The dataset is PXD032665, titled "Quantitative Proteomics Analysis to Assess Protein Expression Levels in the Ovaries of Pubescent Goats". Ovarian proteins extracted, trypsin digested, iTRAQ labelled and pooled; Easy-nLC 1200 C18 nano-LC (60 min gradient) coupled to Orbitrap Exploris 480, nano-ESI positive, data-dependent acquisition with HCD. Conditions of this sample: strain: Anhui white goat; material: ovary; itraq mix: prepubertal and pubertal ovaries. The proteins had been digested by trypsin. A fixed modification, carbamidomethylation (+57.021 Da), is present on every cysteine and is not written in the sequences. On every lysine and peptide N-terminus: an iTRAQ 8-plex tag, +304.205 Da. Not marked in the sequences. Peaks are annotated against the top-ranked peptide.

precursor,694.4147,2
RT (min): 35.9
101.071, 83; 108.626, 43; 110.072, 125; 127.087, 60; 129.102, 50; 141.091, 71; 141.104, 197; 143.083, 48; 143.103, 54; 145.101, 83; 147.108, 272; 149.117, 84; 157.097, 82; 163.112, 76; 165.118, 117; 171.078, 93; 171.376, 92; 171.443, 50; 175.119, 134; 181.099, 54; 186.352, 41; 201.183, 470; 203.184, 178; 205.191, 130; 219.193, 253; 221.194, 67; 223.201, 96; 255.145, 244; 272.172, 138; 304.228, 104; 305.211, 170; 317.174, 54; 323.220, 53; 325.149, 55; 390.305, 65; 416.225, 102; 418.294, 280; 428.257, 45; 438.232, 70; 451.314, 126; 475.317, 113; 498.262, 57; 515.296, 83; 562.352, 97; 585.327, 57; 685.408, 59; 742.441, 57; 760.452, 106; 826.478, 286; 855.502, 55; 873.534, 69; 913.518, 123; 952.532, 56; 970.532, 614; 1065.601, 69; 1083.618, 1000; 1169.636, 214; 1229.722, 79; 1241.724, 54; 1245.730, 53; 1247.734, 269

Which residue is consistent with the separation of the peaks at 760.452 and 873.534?
Measured gap 113.082 versus residue mass 113.084: a match to leucine or isoleucine (L/I).

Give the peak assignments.
* 175.119 = y1
* 272.172 = y2
* 416.225 = y4
* 515.296 = y5
* 826.478 = y8
* 913.518 = y9
* 970.532 = y10
* 418.294 = b1
* 475.317 = b2
* 562.352 = b3
* 760.452 = b5
* 873.534 = b6
* 255.145 = y2-17
* 498.262 = y5-17
* 742.441 = b5-18
* 390.305 = a1
* 685.408 = parent-18^2+
* 305.211 = intact tag

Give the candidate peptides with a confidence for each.
1) LGSPTIVGSPR (confident, 99%)